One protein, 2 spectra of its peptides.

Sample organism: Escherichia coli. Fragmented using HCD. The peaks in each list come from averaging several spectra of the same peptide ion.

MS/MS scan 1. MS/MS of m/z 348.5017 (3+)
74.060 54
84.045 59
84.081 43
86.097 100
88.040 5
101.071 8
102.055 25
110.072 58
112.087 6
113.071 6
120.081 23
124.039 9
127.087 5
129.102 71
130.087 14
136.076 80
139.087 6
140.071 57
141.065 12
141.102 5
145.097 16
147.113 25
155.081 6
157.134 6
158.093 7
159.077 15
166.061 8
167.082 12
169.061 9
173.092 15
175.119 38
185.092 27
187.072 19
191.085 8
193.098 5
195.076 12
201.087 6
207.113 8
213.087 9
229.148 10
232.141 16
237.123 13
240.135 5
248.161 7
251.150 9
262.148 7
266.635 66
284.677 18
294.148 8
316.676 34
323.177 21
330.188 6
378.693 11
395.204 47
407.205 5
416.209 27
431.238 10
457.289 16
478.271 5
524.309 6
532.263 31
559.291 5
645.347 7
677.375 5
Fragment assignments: [(74.060, "imm. T"), (84.045, "a1"), (86.097, "imm. L/I"), (102.055, "imm. E"), (110.072, "imm. H"), (112.087, "imm. R-NH3"), (136.076, "imm. Y"), (141.065, "internal TG-H2O"), (158.093, "y1-NH3"), (159.077, "internal TG"), (169.061, "internal GE-H2O"), (175.119, "y1"), (185.092, "a2"), (187.072, "internal GE"), (195.076, "b2-H2O"), (213.087, "b2"), (232.141, "y2"), (251.150, "internal IH"), (266.635, "y4++"), (323.177, "y5++"), (378.693, "y6-H2O++"), (395.204, "y3"), (407.205, "y7-H2O++"), (416.209, "y7++"), (532.263, "y4"), (645.347, "y5")]
Putative peptide: E(-18.01)TGEIHYGR (prob. 0.99)

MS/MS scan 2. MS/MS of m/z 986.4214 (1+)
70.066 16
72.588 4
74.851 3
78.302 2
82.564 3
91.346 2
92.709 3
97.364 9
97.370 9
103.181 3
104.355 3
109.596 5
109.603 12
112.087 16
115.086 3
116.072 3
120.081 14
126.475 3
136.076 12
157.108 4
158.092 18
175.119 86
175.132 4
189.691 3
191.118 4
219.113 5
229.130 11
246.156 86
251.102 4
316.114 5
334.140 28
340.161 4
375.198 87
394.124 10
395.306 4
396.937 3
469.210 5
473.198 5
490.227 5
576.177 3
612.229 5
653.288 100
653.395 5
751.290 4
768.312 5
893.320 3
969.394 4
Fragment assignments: [(112.087, "imm. R-NH3"), (120.081, "imm. F"), (136.076, "imm. Y"), (157.108, "y1-H2O"), (175.119, "y1"), (191.118, "a2"), (219.113, "b2"), (246.156, "y2"), (316.114, "internal DEA"), (334.140, "b3"), (375.198, "y3"), (394.124, "internal DYD"), (473.198, "y4-NH3"), (490.227, "y4"), (612.229, "b5"), (653.288, "y5"), (751.290, "y6-NH3"), (768.312, "y6"), (969.394, "parent-NH3")]
Putative peptide: FADYDEAR (prob. 0.99)

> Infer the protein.
2,3,4,5-tetrahydropyridine-2,6-dicarboxylate N-succinyltransferase (dapD, P0A9D8).

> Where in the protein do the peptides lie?
FADYDEAR (90-97), ETGEIHYGR (218-226).

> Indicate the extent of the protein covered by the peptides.
They cover 17 of 274 residues (6%).